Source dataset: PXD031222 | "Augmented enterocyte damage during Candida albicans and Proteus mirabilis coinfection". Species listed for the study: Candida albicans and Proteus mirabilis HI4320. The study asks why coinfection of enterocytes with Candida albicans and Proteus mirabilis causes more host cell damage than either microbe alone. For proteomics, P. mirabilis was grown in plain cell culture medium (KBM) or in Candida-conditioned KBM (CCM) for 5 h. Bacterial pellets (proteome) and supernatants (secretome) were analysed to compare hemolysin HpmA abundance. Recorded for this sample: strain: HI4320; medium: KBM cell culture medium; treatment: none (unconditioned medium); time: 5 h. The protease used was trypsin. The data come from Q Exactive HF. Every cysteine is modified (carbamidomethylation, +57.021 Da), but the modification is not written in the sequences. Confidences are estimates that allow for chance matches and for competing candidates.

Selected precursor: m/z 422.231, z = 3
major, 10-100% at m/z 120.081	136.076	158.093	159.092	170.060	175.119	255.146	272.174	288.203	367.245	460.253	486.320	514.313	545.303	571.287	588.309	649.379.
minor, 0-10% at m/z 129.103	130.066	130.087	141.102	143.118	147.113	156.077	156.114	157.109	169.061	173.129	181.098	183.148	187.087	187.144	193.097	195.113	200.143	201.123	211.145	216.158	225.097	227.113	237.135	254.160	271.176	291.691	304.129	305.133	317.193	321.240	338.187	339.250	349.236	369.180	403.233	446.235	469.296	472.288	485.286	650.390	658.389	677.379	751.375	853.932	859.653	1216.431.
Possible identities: {"RPLFYQGDIR": "99%"}
Modified residues: none; Calculated mass: 1263.6724 Da; Explained intensity: 70%; Bond coverage: 8 of 9; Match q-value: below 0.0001; Protein match: UDP-glucose 4-epimerase (galE, B4F0A8); Position in protein: 51-60; Species: Proteus mirabilis
Annotated peaks:
mz,ion
120.081,imm(F)
136.076,imm(Y)
157.109,y1-H2O
158.093,y1-NH3
175.119,y1
183.148,int PL-CO
211.145,int PL
237.135,b2-NH3
254.160,b2
271.176,y2-NH3
288.203,y2
339.250,a3
349.236,b3-H2O
367.245,b3
403.233,y3
460.253,y4
486.320,a4
514.313,b4
571.287,y5-NH3
588.309,y5
649.379,a5
677.379,b5
751.375,y6
Likely interfering peptide: WIVEAAR, charge 2, m/z 422.74; its peaks: y3 317.193, y4 446.235, y5 545.303, y6 658.389